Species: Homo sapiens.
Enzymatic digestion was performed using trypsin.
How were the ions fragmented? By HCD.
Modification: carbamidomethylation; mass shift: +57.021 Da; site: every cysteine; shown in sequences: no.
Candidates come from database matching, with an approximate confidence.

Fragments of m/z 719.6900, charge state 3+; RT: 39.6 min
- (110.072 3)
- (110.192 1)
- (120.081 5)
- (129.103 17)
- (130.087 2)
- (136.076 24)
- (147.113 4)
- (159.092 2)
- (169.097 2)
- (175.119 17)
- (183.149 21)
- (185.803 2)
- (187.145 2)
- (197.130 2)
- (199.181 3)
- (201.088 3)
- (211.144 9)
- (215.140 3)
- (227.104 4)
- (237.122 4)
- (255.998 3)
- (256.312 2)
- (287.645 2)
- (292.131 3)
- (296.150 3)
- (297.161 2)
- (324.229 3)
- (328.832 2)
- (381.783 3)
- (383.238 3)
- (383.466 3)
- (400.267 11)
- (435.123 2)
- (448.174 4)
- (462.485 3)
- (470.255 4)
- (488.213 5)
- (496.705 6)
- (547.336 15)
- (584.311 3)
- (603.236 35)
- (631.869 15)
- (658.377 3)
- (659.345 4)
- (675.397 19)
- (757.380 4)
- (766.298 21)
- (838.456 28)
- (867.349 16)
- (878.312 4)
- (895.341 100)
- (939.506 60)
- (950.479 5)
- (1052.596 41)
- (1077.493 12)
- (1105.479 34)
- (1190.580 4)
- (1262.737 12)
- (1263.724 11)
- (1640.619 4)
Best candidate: RSEDDYEPIITYQFPKR, probability 0.99
Calculated mass: 2156.0538 Da | Backbone bonds with an ion: 12 of 16 | Order not fixed by the main ion series: R1-D4, P15-K16
Annotated peaks: 175.119 -> y1, 400.267 -> y3, 547.336 -> y4, 675.397 -> y5, 838.456 -> y6, 939.506 -> y7, 470.255 -> y7^2+, 1052.596 -> y8, 1262.737 -> y10, 631.869 -> y10^2+, 488.213 -> b4, 603.236 -> b5, 766.298 -> b6, 895.341 -> b7, 448.174 -> b7^2+, 496.705 -> b8^2+, 1105.479 -> b9, 383.238 -> y3-17, 658.377 -> y5-17, 878.312 -> b7-17, 867.349 -> a7, 1077.493 -> a9, 183.149 -> int(PI-28), 187.145 -> int(IT-28), 197.130 -> int(IT-18), 211.144 -> int(PI), 215.140 -> int(IT), 227.104 -> int(EP), 292.131 -> int(YQ), 324.229 -> int(PII), 120.081 -> imm(F), 136.076 -> imm(Y)